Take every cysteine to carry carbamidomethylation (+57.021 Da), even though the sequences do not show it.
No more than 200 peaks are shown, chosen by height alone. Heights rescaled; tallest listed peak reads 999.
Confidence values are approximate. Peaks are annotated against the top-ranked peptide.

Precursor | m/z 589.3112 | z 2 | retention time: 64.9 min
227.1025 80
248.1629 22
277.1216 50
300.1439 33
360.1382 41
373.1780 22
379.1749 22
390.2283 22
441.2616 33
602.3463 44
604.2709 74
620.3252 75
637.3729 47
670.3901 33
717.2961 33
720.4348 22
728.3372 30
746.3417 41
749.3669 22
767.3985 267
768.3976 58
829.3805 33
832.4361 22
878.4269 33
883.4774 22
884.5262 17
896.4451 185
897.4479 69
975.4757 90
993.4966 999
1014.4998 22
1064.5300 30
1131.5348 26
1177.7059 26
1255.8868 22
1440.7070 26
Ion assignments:
248.1629: y2+ +TK
620.3252: y6+
767.3985: y7+ +F
896.4451: y8+ +E
993.4966: y9+ +P
1064.5300: y10+ +A
878.4269: y8-H2O+
975.4757: y9-H2O+
227.1025: int. PE
277.1216: int. EF
768.3976: y7+ iso1
897.4479: y8+ iso1
Interpretation: LAPEFETAATK (99%)
Modified residues: none
Elemental formula: C53H84N12O18
Mass error: +4.4 ppm
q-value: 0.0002
From protein: Protein disulfide-isomerase (pdia3.L, A0A974DDA7)
Observed mass: 1176.608 Da

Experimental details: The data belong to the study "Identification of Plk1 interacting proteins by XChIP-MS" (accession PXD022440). Species of origin: Xenopus laevis. Sample conditions: material: chromatin immunoprecipitate from sperm nuclei replicated in egg extract; extract: formaldehyde cross-linked chromatin immunoprecipitation, in-gel tryptic digest. Proteins were digested with trypsin. Instrument: TripleTOF 4600.